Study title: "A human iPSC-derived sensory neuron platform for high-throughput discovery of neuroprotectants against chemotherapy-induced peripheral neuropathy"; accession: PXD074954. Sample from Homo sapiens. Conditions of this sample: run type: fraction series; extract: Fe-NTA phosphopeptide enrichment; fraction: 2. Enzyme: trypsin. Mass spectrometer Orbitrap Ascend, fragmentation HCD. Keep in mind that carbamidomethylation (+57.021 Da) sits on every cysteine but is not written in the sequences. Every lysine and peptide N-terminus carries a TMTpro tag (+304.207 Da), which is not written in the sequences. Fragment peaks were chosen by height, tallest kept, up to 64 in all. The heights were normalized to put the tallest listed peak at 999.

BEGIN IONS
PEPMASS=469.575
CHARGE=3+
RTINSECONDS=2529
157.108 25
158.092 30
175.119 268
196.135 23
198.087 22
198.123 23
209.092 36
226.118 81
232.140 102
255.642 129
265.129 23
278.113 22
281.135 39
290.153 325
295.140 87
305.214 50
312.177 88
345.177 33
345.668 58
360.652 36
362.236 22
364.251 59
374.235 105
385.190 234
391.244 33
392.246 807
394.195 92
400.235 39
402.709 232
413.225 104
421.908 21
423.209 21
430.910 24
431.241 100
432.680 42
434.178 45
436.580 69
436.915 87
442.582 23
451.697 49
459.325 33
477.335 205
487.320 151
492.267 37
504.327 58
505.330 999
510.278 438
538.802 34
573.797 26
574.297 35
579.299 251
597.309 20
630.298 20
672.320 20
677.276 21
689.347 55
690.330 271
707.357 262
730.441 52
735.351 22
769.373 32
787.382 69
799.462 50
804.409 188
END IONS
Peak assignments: 175.119 is y1+ +R | 312.177 is y2+ +H | 413.225 is y3+ +T | 510.278 is y4+ +P | 255.642 is y4++ | 677.276 is y5+ +S[+79.9663] | 451.697 is y7++ +PQ | 392.246 is b1+ +S | 505.330 is b2+ +L | 730.441 is b4+ +PQ | 157.108 is y1-H2O+ | 158.092 is y1-NH3+ | 492.267 is y4-H2O+ | 579.299 is y5-H3PO4+ | 290.153 is y5-H3PO4++ | 707.357 is y6-H3PO4+ | 804.409 is y7-H3PO4+ | 402.709 is y7-H3PO4++ | 487.320 is b2-H2O+ | 799.462 is b5-H3PO4+ | 364.251 is a1+ | 477.335 is a2+ | 436.915 is parent-H3PO4+++ | 198.123 is internal-PQ-CO | 226.118 is internal-PQ | 305.214 is intact tag
Candidate sequences:
#1 SLPQS[+79.9663]PTHR | 0.99
Modified residues: phosphorylation on S5
Theoretical neutral mass: 1405.7040 Da
Intensity explained: 71%
Bond coverage: 7 of 8
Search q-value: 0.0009
Source protein: Caskin-1 (CASKIN1, Q8WXD9)
Location: 822-830
Species: Homo sapiens
Order not fixed by the main ion series: P3-Q4